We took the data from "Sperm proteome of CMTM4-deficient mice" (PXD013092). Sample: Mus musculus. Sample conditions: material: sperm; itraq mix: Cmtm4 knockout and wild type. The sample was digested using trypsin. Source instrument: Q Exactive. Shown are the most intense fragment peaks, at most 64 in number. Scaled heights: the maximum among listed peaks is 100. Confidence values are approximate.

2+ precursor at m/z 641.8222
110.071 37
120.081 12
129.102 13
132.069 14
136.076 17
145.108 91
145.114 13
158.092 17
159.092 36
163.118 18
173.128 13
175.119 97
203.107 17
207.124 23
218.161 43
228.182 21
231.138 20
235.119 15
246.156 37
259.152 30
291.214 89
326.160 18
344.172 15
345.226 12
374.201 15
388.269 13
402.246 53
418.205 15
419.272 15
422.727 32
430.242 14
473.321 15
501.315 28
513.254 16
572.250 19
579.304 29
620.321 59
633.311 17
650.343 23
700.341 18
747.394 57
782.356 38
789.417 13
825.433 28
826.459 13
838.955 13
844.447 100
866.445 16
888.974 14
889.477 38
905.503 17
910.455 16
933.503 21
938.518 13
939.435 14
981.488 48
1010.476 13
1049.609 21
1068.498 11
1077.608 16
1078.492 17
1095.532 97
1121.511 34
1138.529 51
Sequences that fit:
  [iTRAQ4plex]-QATEFC[Carbamidomethyl]VQR [0.90]
Molecular formula: C51[13C]3H87N16[15N]O17S
Explained intensity: 17%
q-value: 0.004
Protein match: Hormone-sensitive lipase (Lipe, P54310)
Protein positions: 738-746
Peak assignments: y1 = 175.119, y3 = 402.246, y7 = 939.435, y8 = 1010.476, y1-NH3 = 158.092, p-NH3 2+ = 633.311, Imm-F = 120.081, intact tag = 145.108